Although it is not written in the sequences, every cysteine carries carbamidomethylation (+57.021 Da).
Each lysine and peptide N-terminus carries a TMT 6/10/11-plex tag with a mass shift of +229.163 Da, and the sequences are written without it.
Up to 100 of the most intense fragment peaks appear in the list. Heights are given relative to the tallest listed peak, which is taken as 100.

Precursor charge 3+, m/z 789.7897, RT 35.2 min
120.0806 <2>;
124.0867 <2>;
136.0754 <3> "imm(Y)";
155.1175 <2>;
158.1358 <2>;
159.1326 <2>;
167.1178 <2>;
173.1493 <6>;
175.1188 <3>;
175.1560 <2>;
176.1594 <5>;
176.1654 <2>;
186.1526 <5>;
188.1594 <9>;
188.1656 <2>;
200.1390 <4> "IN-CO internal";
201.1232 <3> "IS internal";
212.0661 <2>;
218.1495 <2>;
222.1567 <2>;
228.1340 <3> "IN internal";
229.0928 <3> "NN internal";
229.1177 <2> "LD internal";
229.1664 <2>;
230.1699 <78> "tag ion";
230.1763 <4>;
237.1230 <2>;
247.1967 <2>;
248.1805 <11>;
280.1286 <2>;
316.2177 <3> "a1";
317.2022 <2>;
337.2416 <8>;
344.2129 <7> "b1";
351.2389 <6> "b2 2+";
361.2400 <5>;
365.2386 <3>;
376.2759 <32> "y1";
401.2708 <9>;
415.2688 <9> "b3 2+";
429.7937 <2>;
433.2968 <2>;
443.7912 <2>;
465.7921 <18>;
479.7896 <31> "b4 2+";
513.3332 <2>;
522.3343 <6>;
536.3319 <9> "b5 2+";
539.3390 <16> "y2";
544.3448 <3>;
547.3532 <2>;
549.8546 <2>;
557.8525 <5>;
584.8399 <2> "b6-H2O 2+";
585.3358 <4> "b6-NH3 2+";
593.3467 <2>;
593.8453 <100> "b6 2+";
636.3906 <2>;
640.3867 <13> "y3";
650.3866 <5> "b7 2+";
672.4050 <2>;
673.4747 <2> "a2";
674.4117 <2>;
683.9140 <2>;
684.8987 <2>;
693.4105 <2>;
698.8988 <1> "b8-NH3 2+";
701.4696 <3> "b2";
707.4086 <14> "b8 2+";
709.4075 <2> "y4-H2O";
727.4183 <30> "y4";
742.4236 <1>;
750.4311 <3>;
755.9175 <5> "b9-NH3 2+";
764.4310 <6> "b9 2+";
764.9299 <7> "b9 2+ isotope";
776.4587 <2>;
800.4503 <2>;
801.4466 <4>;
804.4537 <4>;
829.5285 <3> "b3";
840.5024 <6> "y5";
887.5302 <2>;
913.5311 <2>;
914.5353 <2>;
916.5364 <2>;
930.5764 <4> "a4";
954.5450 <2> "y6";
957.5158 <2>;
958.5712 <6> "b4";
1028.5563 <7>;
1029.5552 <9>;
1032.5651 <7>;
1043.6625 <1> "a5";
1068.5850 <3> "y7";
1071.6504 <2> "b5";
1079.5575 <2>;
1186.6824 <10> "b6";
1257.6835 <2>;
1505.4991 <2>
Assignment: NKQELDINNISTYK - 99%
Modified residues: only the fixed ones | Monoisotopic mass: 2366.3414 Da | Precursor mass error: +2.5 ppm | Bonds covered: 13 of 13 | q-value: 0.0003 | Protein match: Calbindin (Calb1, P07171) | Position in protein: 222-235 | Organism: Rattus norvegicus

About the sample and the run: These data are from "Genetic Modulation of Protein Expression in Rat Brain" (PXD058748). Organism: Rattus norvegicus. The proteins were cleaved with trypsin. Acquired on Orbitrap Fusion with HCD.